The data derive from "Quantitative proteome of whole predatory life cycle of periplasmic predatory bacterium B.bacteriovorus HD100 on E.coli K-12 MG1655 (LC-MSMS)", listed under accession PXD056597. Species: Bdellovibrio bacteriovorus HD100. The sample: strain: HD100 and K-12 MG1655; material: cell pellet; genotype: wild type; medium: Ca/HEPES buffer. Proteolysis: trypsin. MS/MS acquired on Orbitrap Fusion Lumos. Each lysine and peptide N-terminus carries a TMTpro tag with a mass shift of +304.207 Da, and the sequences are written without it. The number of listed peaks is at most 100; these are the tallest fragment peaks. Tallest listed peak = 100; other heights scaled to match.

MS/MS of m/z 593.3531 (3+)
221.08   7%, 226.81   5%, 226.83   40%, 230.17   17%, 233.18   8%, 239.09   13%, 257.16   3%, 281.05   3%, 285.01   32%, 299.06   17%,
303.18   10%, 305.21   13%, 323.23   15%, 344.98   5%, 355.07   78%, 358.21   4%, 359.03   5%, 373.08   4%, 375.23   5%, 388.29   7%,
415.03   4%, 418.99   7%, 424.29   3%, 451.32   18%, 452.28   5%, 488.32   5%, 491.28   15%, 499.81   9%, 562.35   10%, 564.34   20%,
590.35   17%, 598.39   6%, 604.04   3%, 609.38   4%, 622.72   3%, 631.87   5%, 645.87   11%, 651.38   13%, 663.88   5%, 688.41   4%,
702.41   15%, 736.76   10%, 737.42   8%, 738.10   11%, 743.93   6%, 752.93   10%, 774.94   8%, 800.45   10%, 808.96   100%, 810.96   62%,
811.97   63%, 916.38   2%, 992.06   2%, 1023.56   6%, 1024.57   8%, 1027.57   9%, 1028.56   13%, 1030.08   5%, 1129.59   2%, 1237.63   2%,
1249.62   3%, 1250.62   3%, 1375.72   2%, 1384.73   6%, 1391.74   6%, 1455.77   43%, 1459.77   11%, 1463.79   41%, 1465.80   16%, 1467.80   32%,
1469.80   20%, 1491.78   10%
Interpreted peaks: 375.23 [y3+], 488.32 [y4+], 651.38 [y5+], 663.88 [y8++], 452.28 [b1+], 499.81 [b3++], 564.34 [b4++], 645.87 [b5++], 702.41 [b6++], 752.93 [b7++], 257.16 [y2-NH3+], 358.21 [y3-NH3+], 743.93 [b7-H2O++], 424.29 [a1+], 305.21 [whole tag]
Candidates, best first: {"FNKEYLTVR": 0.90}
Formula: C70[13C]14H134N16[15N]4O21
Calculated mass: 1777.0384 Da
Precursor error: -0.5 ppm
Share of listed intensity explained: 13%
Backbone bonds with an ion: 6 of 8
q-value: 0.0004
Organism: Bdellovibrio bacteriovorus
Precursor neutral mass: 1777.037 Da
Order taken from the database: N2-K3, V8-R9